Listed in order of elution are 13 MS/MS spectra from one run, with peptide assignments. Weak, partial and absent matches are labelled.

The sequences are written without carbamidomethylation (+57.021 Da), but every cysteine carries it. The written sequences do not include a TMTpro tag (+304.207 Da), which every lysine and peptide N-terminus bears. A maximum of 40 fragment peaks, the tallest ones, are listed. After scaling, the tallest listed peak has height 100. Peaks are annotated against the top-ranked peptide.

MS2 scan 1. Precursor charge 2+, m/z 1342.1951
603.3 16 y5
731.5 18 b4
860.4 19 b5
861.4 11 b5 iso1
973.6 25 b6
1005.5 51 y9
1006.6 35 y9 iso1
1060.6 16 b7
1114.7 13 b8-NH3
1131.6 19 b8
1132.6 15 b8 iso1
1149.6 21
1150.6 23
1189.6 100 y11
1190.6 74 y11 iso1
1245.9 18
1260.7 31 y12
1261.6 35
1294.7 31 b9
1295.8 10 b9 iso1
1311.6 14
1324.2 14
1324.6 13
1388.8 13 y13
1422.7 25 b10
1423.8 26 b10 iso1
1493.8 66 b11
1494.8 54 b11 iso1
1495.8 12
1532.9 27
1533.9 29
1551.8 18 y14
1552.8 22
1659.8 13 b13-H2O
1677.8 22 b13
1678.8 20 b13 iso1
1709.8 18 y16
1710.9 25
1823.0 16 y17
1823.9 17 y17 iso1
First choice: IQGQELSAYQAPSPPAHSGFHR as its M+1 isotope 99%
Modified residues: only the fixed ones
Stretches of unproven order: I1-Q4, P12-S13, P14-H17, S18-R22

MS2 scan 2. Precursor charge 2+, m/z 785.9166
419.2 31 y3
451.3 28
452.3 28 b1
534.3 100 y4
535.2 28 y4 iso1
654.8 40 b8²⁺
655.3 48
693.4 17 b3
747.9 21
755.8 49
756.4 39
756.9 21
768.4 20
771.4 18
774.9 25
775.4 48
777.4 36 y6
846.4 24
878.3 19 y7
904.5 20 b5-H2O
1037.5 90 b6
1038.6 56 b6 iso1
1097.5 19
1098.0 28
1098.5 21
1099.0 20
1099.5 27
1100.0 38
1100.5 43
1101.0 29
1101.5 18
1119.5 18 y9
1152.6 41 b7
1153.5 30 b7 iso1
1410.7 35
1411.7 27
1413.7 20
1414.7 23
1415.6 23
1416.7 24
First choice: FLQTQDDRPF 99%
Modified residues: only the fixed ones
Precursor error: +4.7 ppm
Specificity: one end was not made by the enzyme
Stretches of unproven order: L2-Q3, Q5-D6, P9-F10

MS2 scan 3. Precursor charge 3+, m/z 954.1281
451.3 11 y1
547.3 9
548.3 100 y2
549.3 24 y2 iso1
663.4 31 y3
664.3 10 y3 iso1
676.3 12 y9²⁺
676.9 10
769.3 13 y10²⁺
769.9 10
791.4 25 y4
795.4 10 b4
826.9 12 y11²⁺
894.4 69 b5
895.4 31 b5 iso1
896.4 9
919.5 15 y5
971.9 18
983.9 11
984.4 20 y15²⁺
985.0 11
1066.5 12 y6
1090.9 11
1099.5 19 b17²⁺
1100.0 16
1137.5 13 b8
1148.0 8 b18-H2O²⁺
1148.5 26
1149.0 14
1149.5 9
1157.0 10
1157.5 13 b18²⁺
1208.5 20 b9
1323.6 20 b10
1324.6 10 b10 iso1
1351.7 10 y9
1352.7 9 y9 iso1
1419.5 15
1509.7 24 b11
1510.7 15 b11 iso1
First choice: CCGLVN[+0.9840]GAADWGNNFQQDPK 90%
Modified residues: deamidation on N6
Precursor error: +2.1 ppm
Stretches of unproven order: C1-L4, N6-A8, G12-N14

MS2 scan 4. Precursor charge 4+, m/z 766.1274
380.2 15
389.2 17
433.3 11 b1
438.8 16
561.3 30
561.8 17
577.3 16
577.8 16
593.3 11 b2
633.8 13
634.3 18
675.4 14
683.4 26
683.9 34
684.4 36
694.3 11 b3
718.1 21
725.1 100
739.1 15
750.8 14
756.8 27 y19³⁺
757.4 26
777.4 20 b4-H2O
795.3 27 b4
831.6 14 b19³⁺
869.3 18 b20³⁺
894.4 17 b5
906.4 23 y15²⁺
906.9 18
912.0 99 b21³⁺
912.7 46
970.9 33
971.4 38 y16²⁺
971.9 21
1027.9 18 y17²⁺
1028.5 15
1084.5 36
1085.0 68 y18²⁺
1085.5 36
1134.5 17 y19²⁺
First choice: QCTTVNLEDLVVAHHEM[+15.9949]GHIQYF 99%
Modified residues: oxidation on M17
Precursor error: +1.5 ppm
Specificity: one end was not made by the enzyme
Stretches of unproven order: D9-H19, Y22-F23

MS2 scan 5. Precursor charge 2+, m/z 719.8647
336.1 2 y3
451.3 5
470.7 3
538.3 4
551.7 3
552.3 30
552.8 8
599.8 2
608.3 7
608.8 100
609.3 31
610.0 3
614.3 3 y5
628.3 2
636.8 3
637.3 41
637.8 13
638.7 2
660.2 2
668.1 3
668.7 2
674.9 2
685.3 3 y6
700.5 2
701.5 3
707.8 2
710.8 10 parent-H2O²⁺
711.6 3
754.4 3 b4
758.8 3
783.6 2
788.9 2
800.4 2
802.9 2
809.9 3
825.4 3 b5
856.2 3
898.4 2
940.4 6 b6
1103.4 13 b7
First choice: SQAYADYIGF 85%
Modified residues: only the fixed ones
Precursor error: +3.3 ppm
Specificity: one end was not made by the enzyme
Stretches of unproven order: S1-Y4, I8-F10

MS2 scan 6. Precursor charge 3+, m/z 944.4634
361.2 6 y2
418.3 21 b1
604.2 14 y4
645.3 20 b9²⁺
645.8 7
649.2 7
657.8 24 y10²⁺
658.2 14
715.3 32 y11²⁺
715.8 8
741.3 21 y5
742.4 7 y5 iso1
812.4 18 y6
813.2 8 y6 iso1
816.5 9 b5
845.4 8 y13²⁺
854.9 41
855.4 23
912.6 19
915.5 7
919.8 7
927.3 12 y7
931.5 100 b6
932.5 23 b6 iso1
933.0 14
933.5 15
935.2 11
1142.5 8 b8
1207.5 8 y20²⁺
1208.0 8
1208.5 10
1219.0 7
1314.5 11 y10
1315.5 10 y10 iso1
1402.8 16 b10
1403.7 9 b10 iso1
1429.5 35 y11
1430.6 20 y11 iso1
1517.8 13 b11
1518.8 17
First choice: IPSITDPNFIN[+0.9840]NCLDAHNEWR 95%
Modified residues: deamidation on N11
Precursor error: +0.5 ppm
Stretches of unproven order: P2-T5, P7-N8, N12-L14, N18-E19, W20-R21

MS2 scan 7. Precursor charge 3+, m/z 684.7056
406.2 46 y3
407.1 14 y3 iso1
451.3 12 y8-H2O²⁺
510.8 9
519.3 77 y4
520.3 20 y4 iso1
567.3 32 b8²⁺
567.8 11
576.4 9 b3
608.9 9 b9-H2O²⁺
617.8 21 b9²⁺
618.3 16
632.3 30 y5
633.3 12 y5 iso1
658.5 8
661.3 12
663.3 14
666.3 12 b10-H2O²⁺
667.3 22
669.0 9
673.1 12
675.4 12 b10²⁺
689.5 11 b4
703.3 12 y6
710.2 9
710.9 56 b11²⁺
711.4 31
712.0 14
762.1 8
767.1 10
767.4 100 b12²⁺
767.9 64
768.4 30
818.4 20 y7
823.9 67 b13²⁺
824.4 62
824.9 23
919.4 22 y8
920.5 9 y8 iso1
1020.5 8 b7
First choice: SALITDDLTDAIICAR 99%
Modified residues: only the fixed ones
Precursor error: +2.7 ppm
Specificity: one end was not made by the enzyme
Stretches of unproven order: S1-L3, T5-D7, C14-R16

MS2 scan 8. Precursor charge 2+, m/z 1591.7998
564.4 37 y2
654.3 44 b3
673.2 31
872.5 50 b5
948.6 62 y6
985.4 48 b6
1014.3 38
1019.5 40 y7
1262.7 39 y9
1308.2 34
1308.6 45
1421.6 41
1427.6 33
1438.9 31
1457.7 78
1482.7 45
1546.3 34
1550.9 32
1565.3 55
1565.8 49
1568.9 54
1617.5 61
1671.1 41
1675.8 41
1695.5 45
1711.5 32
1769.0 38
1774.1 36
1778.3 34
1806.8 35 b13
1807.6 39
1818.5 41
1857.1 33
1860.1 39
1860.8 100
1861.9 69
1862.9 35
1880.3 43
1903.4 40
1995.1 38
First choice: SFDSMISTNCTEELENAGVEVLK as its M+1 isotope 70%; SFDSMISTNCTEELEN[+0.9840]AGVEVLK 10%; SFDSMISTN[+0.9840]CTEELENAGVEVLK 5%
Either deamidation, or the instrument picked a heavier isotope.

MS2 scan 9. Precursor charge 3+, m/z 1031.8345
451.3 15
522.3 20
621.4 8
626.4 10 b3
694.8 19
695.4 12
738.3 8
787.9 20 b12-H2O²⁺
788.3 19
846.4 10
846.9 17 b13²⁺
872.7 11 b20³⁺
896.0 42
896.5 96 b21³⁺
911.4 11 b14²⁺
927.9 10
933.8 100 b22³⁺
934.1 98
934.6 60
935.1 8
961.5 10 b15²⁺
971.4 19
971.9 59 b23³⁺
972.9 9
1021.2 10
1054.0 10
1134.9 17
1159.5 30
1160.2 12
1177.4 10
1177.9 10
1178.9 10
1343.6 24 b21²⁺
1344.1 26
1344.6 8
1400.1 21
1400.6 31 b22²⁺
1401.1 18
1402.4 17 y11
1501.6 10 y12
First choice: SPHWGSTYSVSVVETDYDHYALLY 90%
Modified residues: only the fixed ones
Precursor error: +2.9 ppm
Specificity: one end was not made by the enzyme
Stretches of unproven order: S1-H3, W4-V12, D16-Y20

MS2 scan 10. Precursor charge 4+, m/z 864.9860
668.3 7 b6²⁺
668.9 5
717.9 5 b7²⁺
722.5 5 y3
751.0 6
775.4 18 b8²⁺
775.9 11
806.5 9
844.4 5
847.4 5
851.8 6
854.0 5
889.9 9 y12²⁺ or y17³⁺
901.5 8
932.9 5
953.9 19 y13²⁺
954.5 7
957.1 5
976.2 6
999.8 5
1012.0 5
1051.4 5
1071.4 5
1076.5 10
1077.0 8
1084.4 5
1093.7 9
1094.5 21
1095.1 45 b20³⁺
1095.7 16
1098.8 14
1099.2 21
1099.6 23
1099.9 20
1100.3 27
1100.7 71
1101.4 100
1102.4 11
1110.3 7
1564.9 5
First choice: LNEELKVDEETQEVLENLKDR as its M+1 isotope 90%
Modified residues: only the fixed ones
Stretches of unproven order: L1-K6, E9-L18, K19-D20

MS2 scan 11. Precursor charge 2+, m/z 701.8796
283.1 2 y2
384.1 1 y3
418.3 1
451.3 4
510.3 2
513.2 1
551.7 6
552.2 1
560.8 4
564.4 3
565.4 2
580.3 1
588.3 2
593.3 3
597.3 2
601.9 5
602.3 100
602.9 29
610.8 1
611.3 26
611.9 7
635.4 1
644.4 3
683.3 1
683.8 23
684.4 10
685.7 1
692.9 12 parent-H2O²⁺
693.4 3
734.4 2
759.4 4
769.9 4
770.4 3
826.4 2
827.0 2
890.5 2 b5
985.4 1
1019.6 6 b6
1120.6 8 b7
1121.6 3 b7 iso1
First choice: ILLDMETTY 90%
Modified residues: only the fixed ones
Precursor error: +4.3 ppm
Specificity: one end was not made by the enzyme
Stretches of unproven order: I1-M5, T8-Y9

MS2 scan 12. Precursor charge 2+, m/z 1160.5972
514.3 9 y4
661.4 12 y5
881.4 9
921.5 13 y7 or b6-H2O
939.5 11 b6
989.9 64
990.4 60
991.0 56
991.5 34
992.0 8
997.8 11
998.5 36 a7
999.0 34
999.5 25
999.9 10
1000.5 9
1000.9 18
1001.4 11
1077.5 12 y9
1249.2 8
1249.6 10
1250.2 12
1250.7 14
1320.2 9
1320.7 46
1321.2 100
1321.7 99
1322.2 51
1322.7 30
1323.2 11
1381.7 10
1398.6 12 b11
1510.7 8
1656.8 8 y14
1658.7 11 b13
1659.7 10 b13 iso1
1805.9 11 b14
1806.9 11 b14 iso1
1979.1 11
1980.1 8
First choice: AASEFESSEGVFLFPELR as its M+1 isotope 35%

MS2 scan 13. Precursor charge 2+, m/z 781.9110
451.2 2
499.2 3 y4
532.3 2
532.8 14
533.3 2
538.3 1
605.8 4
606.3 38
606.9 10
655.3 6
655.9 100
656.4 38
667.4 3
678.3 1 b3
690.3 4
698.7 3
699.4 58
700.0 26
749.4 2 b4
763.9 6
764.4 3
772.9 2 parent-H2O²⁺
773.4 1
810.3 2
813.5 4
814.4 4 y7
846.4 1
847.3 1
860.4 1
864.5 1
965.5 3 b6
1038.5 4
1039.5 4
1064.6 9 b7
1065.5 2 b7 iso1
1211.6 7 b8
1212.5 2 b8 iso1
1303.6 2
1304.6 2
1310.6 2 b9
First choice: EIMASEVFVSF 90%
Modified residues: only the fixed ones
Precursor error: +3.3 ppm
Specificity: one end was not made by the enzyme
Stretches of unproven order: E1-M3, S5-E6, S10-F11

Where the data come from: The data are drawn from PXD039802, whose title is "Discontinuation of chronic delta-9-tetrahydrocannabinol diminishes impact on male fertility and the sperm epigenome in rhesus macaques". Biological source: Macaca mulatta. Adult male rhesus macaques consumed daily THC edibles with stepwise dose increases, then stopped THC; each animal served as its own control. Seminal fluid was sampled before THC, at moderate and heavy THC doses, and after discontinuation, and compared by TMT quantitative proteomics. Sample details: run type: fraction series; material: seminal fluid; mixed conditions: pre-THC, moderate THC, heavy THC and post-discontinuation samples plus pooled reference. Digested with trypsin. The experiment used Orbitrap Fusion as its mass spectrometer. Fragments were measured at unit resolution, so match them within 0.5 m/z.